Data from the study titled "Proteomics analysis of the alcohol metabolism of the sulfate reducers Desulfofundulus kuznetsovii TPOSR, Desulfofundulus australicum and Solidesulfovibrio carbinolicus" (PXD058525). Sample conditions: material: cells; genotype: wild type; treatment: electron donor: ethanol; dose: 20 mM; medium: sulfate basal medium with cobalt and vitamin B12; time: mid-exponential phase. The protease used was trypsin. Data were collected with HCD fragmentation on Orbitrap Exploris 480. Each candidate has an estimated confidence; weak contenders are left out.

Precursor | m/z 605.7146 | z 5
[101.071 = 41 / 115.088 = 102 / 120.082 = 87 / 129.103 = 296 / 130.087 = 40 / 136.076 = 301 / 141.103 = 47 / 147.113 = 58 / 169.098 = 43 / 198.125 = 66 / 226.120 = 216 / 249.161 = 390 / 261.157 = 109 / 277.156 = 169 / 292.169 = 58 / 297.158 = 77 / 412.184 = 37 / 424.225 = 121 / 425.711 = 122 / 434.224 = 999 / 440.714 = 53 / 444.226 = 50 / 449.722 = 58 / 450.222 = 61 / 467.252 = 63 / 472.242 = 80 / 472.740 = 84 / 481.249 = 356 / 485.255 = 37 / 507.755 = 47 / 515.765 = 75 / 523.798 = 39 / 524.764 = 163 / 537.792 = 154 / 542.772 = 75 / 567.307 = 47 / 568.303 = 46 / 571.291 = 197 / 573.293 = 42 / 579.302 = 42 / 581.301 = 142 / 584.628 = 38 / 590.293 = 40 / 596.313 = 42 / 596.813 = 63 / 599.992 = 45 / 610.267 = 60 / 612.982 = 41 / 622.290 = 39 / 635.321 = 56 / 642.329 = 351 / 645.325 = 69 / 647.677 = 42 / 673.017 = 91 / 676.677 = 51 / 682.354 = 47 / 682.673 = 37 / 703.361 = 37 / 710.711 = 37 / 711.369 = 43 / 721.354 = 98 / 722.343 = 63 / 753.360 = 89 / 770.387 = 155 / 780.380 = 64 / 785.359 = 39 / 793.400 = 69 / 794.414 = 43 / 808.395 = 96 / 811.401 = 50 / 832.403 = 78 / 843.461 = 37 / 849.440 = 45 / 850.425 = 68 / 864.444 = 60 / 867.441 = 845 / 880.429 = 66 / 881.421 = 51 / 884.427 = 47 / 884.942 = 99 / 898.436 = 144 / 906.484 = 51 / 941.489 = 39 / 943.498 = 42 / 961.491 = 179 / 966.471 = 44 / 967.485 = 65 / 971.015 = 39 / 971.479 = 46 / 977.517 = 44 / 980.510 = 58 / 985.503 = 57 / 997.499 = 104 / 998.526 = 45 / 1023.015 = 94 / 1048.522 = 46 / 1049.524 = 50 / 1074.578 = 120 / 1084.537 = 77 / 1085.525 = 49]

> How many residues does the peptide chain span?
27 residues in total.

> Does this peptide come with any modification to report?
No modifications to list.

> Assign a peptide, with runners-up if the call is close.
#1 IYYKNESVSPAGSHKPNTAIPQAFYNK (99%)

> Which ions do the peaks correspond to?
101.071 (imm. Q); 120.082 (imm. F); 129.103 (y1-H2O); 130.087 (y1-NH3); 136.076 (imm. Y); 141.103 (PA-CO internal); 147.113 (y1); 169.098 (PA internal); 198.125 (PQ-CO internal); 226.120 (PQ internal); 249.161 (a2); 261.157 (y2); 277.156 (b2); 292.169 (YK internal); 297.158 (PQA internal); 424.225 (y3); 425.711 (y7-NH3++); 434.224 (y7++); 440.714 (b7-H2O++); 444.226 (PQAF internal); 449.722 (b7++); 450.222 (b7++ isotope); 542.772 (b9++); 571.291 (y4); 642.329 (y5); 647.677 (y18+++); 682.354 (b5); 753.360 (y6-NH3); 770.387 (y6); 793.400 (b6-H2O); 811.401 (b6); 849.440 (y15-H2O++); 867.441 (y7); 880.429 (b7-H2O); 898.436 (b7); 971.015 (y18++); 997.499 (b8); 1023.015 (b19++); 1084.537 (b9)